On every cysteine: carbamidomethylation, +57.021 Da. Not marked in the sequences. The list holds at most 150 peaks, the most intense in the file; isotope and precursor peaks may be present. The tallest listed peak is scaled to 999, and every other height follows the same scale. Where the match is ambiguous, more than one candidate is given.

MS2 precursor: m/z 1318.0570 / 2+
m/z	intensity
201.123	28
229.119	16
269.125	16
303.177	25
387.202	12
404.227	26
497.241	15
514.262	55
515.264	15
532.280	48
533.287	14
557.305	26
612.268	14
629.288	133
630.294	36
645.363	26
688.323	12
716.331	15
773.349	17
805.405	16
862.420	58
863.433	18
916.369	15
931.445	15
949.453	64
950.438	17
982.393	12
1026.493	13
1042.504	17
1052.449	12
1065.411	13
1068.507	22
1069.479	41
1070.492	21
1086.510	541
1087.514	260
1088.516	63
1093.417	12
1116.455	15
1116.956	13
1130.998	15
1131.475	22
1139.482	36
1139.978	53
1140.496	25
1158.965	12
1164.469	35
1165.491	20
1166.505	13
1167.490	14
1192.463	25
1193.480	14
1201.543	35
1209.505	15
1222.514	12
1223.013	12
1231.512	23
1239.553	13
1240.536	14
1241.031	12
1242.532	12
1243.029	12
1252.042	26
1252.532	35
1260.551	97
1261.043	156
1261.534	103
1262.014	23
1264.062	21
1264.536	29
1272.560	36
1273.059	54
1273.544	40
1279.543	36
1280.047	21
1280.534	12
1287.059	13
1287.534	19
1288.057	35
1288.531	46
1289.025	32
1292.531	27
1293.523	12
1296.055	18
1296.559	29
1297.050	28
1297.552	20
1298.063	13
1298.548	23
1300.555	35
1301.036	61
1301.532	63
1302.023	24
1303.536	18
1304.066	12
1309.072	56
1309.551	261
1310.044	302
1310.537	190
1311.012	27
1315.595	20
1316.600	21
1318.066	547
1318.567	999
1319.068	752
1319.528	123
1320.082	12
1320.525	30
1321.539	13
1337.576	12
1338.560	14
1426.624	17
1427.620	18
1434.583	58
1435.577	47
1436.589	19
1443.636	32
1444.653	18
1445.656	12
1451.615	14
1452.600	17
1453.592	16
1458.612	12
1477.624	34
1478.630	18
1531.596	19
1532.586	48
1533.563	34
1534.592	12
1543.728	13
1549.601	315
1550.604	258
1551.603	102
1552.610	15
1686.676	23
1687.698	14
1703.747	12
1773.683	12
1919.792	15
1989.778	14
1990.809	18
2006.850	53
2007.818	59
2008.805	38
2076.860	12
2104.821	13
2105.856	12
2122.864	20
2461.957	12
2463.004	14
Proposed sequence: DLERDSGCCVQNDHSGCIQTQR
ID confidence: 99%
Error: +1.0 ppm
Cleavages seen: 19 of 21
Protein: Inactive rhomboid protein 2 (RHBDF2, Q6PJF5)
Measured neutral mass: 2634.099 Da
Order taken from the database: Q21-R22
Fragment matches: 303.18: y2, 404.23: y3, 532.28: y4, 645.36: y5, 805.41: y6, 862.42: y7, 949.45: y8, 1086.51: y9, 1201.54: y10, 1315.60: y11, 1443.64: y12, 1919.79: y16, 2006.85: y17, 1139.48: y19^2, 1260.55: y21^2, 229.12: b2, 514.26: b4, 629.29: b5, 716.33: b6, 773.35: b7, 1093.42: b9, 1192.46: b10, 1434.58: b12, 1549.60: b13, 1686.68: b14, 1773.68: b15, 1116.46: b19^2, 387.20: y3-17, 931.45: y8-18, 1068.51: y9-18, 1069.48: y9-17, 1298.55: y11-17, 1426.62: y12-17, 1989.78: y17-17, 2104.82: y18-17, 1252.04: y21-17^2, 497.24: b4-17, 612.27: b5-17, 1531.60: b13-18, 1532.59: b13-17, 201.12: a2, 688.32: a6, 1065.41: a9, 1309.07: precursor-18^2, 1309.55: precursor-17^2, 1318.07: precursor^2, 515.26: b4+i, 533.29: y4+i, 630.29: b5+i, 1087.51: y9+i, 1088.52: y9+2i, 1116.96: b19^2+i, 1139.98: y19^2+i, 1261.04: y21^2+i, 1261.53: y21^2+2i, 1310.04: precursor-17^2+i, 1310.54: precursor-17^2+2i, 1316.60: y11+i, 1318.57: precursor^2+i, 1319.07: precursor^2+2i, 1427.62: y12-17+i, 1435.58: b12+i, 1436.59: b12+2i, 1550.60: b13+i, 1551.60: b13+2i, 1552.61: b13+3i

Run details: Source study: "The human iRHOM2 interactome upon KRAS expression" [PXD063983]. The sample material stems from Homo sapiens. Sample details: material: cells (anti-HA immunoprecipitate); genotype: HA-iRhom2 wild type; treatment: KRAS G12V expression; medium: DMEM high glucose with 10% FBS; extract: anti-HA pull-down, on-bead tryptic digest. The proteins underwent trypsin digestion. Acquisition details: instrument Q Exactive, fragmentation HCD.